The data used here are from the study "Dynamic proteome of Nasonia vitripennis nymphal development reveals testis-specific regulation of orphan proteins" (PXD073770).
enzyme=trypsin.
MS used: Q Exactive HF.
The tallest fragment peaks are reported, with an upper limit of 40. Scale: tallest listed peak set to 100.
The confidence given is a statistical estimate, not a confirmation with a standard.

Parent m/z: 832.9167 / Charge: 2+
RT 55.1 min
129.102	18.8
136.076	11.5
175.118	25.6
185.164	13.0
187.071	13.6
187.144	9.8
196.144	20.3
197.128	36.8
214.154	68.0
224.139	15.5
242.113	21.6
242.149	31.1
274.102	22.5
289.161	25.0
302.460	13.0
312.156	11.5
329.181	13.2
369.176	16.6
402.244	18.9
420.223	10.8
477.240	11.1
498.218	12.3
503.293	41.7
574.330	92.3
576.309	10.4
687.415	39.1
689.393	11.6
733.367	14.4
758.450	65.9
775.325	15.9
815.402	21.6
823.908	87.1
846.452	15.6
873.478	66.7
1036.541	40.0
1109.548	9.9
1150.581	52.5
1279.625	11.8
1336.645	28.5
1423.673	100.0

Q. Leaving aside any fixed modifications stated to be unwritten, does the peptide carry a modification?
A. No, none to report.

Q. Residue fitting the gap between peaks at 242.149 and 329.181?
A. Gap 87.032: serine (S), residue mass 87.032.

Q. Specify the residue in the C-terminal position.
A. The residue is arginine (R).

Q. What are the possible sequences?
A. QLSGENYDAIATINR
Estimated probability: 0.99

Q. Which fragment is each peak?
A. imm(Y) 136.08; y(1) 175.12; int. GE 187.07; a(2) 214.15; b(2)-H2O 224.14; b(2) 242.15; int. SGE 274.10; y(2) 289.16; b(3)-NH3 312.16; b(3) 329.18; b(4)-NH3 369.18; y(3) 402.24; b(5)-NH3 498.22; y(4) 503.29; y(5) 574.33; y(6) 687.42; y(7) 758.45; b(7)-NH3 775.33; precursor-H2O(2+) 823.91; y(8) 873.48; y(9) 1036.54; y(10) 1150.58; y(11) 1279.63; y(12) 1336.65; y(13) 1423.67

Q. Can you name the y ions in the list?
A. y1, y2, y3, y4, y5, y6, y7, y8, y9, y10, y11, y12 and y13.